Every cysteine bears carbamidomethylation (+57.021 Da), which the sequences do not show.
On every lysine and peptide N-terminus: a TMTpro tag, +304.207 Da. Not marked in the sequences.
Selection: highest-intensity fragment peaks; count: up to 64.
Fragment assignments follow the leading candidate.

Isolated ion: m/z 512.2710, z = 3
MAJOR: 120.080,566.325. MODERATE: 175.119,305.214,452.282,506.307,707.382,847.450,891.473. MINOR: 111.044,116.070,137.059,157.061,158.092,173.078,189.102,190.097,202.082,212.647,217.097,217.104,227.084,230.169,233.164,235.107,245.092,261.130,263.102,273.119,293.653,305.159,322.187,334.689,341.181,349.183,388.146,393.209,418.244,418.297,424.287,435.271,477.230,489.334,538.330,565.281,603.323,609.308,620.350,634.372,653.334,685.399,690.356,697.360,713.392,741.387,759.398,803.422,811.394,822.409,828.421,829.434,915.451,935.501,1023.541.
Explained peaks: [(175.119, "y_1"), (322.187, "y_2"), (435.271, "y_3"), (506.307, "y_4"), (620.350, "y_5"), (707.382, "y_6"), (822.409, "y_7"), (452.282, "b_1"), (566.325, "b_2"), (713.392, "b_3"), (828.421, "b_4"), (915.451, "b_5"), (158.092, "y_1-17"), (305.159, "y_2-17"), (418.244, "y_3-17"), (603.323, "y_5-17"), (690.356, "y_6-17"), (811.394, "b_4-17"), (424.287, "a_1"), (538.330, "a_2"), (685.399, "a_3"), (202.082, "internal-SN"), (235.107, "internal-FD-28"), (263.102, "internal-FD"), (273.119, "internal-SNA"), (388.146, "internal-DSNA"), (120.080, "imm F"), (305.214, "cleaved tag")]
Putative peptide: FNFDSNALFR
Certainty: 0.99
Formula: C65[13C]7H104N16[15N]2O19
Calculated mass: 1533.7901 Da
Precursor error: +0.7 ppm
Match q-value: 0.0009

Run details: Digestion: trypsin. Spectrometer: Orbitrap Exploris 480. The peak lists were processed by MaxQuant, which moves fragments of known charge to their 1+ m/z.